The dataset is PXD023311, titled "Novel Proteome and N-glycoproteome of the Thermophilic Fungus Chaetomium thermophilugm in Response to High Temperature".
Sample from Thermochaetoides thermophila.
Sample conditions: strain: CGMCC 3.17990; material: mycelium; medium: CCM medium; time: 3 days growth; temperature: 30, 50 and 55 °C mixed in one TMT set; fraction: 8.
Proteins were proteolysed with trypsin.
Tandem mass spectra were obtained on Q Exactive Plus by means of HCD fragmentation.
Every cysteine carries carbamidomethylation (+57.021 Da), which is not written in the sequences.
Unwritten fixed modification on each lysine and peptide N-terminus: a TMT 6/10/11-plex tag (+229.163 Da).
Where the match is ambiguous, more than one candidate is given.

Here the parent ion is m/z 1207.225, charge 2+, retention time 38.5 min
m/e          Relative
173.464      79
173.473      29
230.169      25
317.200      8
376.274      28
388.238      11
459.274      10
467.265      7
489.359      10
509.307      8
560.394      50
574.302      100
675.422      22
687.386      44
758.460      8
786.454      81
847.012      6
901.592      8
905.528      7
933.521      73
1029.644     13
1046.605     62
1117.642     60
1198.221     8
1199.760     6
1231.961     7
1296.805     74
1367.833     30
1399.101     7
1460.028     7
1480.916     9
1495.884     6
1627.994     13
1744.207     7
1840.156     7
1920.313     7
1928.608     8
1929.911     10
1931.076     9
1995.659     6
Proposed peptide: SAADIVFLAPGLGAIIDALK [confident, 99%]
Mods: only the fixed ones; Formula: C107[13C]8H191N23[15N]2O30; Calculated monoisotopic mass: 2412.4398 Da; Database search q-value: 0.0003; Protein match: Plasma membrane ATPase (CTHT_0008510, G0S027); Location: 657-676; Protein's organism: Chaetomium thermophilum
Fragment annotation: 230.169 is intact tag | 317.200 is b1 | 376.274 is y1 | 388.238 is b2 | 459.274 is b3 | 489.359 is y2 | 509.307 is internal PGLGAI | 560.394 is y3 | 574.302 is b4 | 675.422 is y4 | 687.386 is b5 | 758.460 is a6 | 786.454 is b6 | 901.592 is y6 | 905.528 is a7 | 933.521 is b7 | 1029.644 is y8 | 1046.605 is b8 | 1117.642 is b9 | 1198.221 is precursor-H2O^2 | 1199.760 is y10 | 1296.805 is y11 | 1367.833 is y12 | 1480.916 is y13 | 1627.994 is y14 | 1840.156 is y16